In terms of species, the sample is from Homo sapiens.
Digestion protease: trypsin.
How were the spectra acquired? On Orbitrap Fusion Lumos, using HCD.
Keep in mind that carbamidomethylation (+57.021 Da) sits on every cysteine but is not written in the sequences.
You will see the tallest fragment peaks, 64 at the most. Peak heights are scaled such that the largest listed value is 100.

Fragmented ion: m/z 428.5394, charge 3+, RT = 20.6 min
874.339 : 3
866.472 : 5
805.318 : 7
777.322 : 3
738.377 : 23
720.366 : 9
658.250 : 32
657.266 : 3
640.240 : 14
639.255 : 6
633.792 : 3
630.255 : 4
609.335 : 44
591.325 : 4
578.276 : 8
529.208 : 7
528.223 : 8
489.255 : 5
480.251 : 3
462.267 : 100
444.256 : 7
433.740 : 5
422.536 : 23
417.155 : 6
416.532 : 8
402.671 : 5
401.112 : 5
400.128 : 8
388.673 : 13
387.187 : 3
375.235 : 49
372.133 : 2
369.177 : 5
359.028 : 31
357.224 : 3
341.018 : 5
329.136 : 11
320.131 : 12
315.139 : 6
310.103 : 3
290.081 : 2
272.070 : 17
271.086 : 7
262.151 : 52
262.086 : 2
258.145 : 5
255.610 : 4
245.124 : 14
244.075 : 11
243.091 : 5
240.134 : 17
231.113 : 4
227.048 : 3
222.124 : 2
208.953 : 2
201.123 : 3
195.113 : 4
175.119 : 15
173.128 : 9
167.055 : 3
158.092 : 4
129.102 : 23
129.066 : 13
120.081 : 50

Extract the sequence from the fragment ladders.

The 3+ precursor at m/z 428.5394 corresponds to a neutral mass of 1282.596 Da.

y series from the C-terminal end, starting value H2O + H+ (19.018):
y1 175.119: +156.101 = R
y2 262.151: +87.032 = S
y3 375.235: +113.084 = L/I
y4 462.267: +87.032 = S
y5 609.335: +147.068 = F
y6 738.377: +129.042 = E
y7 866.472: +128.095 = K
Last y -> MH+ (whole peptide): 417.13 = an unread stretch

From these steps alone: {417.13}KEFSLSR. Each L may be isoleucine.

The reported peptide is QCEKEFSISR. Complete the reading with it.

The gap of 417.13 is QC[+57.0215]E, calculated 417.132.
Total: 1282.598 Da calculated, 1282.596 Da from the precursor.

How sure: 0.99
Identified fragments: 120.081 is immonium F, 158.092 is y1-NH3, 173.128 is int. SI-CO, 175.119 is y1, 201.123 is int. SI, 240.134 is int. EK-H2O, 245.124 is y2-NH3, 258.145 is int. EK, 262.086 is int. CE-CO, 262.151 is y2, 271.086 is b2-H2O, 272.070 is b2-NH3, 290.081 is int. CE, 329.136 is b5-H2O 2+, 357.224 is y3-H2O, 369.177 is int. EKE-H2O, 375.235 is y3, 387.187 is int. EKE, 400.128 is b3-H2O, 401.112 is b3-NH3, 402.671 is b6-H2O 2+, 422.536 is parent-H2O 3+, 433.740 is y7 2+, 444.256 is y4-H2O, 462.267 is y4, 489.255 is y8-H2O 2+, 528.223 is b4-H2O, 529.208 is b4-NH3, 578.276 is y9 2+, 591.325 is y5-H2O, 609.335 is y5, 657.266 is b5-H2O, 658.250 is b5-NH3, 720.366 is y6-H2O, 738.377 is y6, 805.318 is b6-NH3, 866.472 is y7